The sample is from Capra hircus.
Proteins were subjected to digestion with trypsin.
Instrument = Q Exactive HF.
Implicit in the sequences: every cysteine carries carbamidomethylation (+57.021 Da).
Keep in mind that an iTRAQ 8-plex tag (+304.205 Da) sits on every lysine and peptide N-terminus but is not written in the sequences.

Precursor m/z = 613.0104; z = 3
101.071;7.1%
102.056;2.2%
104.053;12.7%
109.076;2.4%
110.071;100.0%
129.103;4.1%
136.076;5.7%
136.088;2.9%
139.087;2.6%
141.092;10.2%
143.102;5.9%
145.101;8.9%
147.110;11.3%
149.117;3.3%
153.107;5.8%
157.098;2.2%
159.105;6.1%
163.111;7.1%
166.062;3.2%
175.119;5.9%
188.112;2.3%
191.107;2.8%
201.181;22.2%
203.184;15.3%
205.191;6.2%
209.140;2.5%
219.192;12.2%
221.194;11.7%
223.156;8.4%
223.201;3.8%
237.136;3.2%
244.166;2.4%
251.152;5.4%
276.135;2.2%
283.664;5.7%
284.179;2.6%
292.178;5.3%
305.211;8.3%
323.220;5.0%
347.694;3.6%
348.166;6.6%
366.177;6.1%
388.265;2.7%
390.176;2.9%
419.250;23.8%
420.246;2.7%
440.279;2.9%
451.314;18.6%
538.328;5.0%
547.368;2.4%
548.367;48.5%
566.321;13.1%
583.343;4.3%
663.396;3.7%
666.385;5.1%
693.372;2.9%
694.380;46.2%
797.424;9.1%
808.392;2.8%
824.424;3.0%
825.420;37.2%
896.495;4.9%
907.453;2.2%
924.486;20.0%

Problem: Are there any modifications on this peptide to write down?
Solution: No.

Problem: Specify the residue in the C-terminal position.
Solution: K (lysine).

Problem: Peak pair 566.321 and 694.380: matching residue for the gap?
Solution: The match is glutamine (Q): gap 128.059, residue mass 128.059.

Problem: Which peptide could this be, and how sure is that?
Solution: NFQMVHLDPK (0.99)

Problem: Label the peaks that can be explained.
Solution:
101.071 imm(Q)
104.053 imm(M)
110.071 imm(H)
276.135 int. FQ
305.211 intact tag
366.177 int. HLD
419.250 b1
451.314 y1
538.328 a2
548.367 y2
566.321 b2
663.396 y3
666.385 a3
694.380 b3
797.424 a4
808.392 b4-NH3
825.420 b4
896.495 a5
907.453 b5-NH3
924.486 b5

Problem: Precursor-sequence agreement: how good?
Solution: Error in ppm: -4.6 (calculated m/z 613.0132).

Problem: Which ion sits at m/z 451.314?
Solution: The signal at m/z 451.314 is annotated y1: the last residue (K), charge 1+.

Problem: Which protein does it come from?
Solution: Thrombospondin-2 (A0A8C2NJ43), residues 1160 to 1169 (other genes whose proteins hold it: 1).

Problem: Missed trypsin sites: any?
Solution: The peptide contains none.